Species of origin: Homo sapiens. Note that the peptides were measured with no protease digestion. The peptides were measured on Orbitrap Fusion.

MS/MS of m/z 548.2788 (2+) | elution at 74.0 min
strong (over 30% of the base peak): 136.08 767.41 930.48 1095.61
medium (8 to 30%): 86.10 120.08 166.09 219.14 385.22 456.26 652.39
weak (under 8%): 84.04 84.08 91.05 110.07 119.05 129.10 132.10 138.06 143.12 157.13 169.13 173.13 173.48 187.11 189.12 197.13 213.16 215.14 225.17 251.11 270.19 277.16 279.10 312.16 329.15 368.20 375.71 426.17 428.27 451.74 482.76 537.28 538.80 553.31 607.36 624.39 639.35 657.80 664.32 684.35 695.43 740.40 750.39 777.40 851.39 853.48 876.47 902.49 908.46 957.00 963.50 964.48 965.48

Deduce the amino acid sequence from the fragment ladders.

Precursor record: m/z 548.2788 | charge 2+ | neutral mass 1094.543 Da.

We read the b series from the N-terminus, starting from a proton (1.007):
b2 270.19: +269.18 = possibly L/I + R
b3 385.22: +115.03 = D
b4 456.26: +71.04 = A
b5 553.31: +97.05 = P
b6 652.39: +99.08 = V
b7 767.41: +115.02 = D
b8 930.48: +163.07 = Y
Last b -> MH+ - H2O (whole peptide): 147.06 = F

The steps fix {269.18}DAPVDYF, where a mass stands for residues that they leave open.

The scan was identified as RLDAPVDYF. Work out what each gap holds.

269.18 Da is RL, whose residues add up to 269.185.
Calculated mass 1094.540 Da; observed 1094.543 Da.

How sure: near certain
Peaks accounted for: 767.41 [b7], 930.48 [b8], 136.08 [Imm-Y], 86.10 [Imm-L/I], 652.39 [b6], 456.26 [b4], 120.08 [Imm-F], 166.09 [y1], 385.22 [b3], 329.15 [y2], 624.39 [a6], 251.11 [int DY-CO], 750.39 [b7-NH3], 368.20 [b3-NH3], 277.16 [b5 2+], 902.49 [a8], 279.10 [int DY], 312.16 [int PVD], 270.19 [b2], 426.17 [y3-H2O], 197.13 [int PV], 428.27 [a4], 553.31 [b5], 169.13 [int PV-CO]